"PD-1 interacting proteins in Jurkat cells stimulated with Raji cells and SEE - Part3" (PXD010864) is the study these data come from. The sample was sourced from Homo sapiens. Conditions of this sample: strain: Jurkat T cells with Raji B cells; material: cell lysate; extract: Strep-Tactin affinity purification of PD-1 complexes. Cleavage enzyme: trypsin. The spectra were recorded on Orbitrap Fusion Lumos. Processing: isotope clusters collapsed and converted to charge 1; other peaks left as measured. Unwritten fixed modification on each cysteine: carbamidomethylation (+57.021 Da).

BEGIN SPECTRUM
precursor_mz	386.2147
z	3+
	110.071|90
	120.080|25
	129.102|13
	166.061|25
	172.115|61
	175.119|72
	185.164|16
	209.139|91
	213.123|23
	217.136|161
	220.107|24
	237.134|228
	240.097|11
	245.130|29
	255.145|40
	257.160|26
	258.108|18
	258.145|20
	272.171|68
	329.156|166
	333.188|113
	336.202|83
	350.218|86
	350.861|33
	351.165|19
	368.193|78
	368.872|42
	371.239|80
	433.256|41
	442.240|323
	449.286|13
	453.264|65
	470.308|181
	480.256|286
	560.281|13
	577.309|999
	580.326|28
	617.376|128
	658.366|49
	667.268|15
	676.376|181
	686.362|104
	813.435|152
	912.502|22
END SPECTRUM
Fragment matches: 175.119 -> y1 +R, 333.188 -> y3 +GT, 480.256 -> y4 +F, 577.309 -> y5 +P, 676.376 -> y6 +V, 813.435 -> y7 +H, 912.502 -> y8 +V, 245.130 -> b2 +MI, 580.326 -> b5 +VHV, 560.281 -> y5-17, 658.366 -> y6-18, 217.136 -> a2, 209.139 -> internal VH-28, 237.134 -> internal VH, 336.202 -> internal VHV, 350.218 -> internal IVH, 433.256 -> internal VHVP, 449.286 -> internal IVHV, 110.071 -> imm. H, 120.080 -> imm. F
Suggested sequence: MIVHVPFGTR
Estimated confidence: 0.99
Calculated mass: 1155.6223 Da | Explained intensity: 64% | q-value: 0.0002 | Source protein: Biotin--protein ligase (HLCS, P50747) | Location: 315-324 | Protein's organism: Homo sapiens | Residues the ladder does not order: M1-I2, G8-T9